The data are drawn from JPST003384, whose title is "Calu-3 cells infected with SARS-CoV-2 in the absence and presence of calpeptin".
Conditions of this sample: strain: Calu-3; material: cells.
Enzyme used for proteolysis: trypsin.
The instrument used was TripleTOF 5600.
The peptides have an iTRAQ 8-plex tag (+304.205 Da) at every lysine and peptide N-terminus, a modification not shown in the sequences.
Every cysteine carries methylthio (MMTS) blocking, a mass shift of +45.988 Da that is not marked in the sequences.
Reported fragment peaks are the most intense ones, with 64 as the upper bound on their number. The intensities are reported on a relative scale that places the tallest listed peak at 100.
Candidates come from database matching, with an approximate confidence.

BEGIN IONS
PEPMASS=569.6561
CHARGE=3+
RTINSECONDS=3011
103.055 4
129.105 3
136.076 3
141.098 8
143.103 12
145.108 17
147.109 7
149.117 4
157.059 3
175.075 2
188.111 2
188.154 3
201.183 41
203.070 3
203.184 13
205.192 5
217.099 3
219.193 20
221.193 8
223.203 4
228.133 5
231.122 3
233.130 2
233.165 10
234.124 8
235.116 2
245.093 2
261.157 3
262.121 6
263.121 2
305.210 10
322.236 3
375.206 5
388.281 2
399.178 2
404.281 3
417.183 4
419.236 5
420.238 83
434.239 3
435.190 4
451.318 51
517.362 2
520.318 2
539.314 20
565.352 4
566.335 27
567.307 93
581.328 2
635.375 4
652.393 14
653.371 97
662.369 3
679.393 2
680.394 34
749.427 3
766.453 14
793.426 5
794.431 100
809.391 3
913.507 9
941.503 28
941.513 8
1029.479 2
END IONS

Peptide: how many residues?
Residue count: 9.

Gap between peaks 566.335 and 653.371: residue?
The peaks are 87.036 apart, matching serine (S) with residue mass 87.032.

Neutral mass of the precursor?
1705.946 Da, from (m/z − 1.00728) × 3.

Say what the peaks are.
794.431 [b4], 653.371 [y3], 567.307 [b2], 420.238 [b1], 451.318 [y1], 680.394 [b3], 941.503 [b5], 566.335 [y2], 539.314 [a2], 652.393 [a3], 766.453 [y4], 305.210 [whole tag], 233.165 [internal-FI-CO], 913.507 [a5], 228.133 [internal-IN], 635.375 [y3-H2O], 749.427 [y4-NH3], 662.369 [b3-H2O], 261.157 [internal-FI]

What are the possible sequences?
DFINFISDK [almost certain]

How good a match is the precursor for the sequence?
Referenced to the computed m/z of 569.6573, the error is -2.1 ppm.

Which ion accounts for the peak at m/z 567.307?
m/z 567.307 corresponds to b2, i.e. the first 2 residues (DF), charge 1+.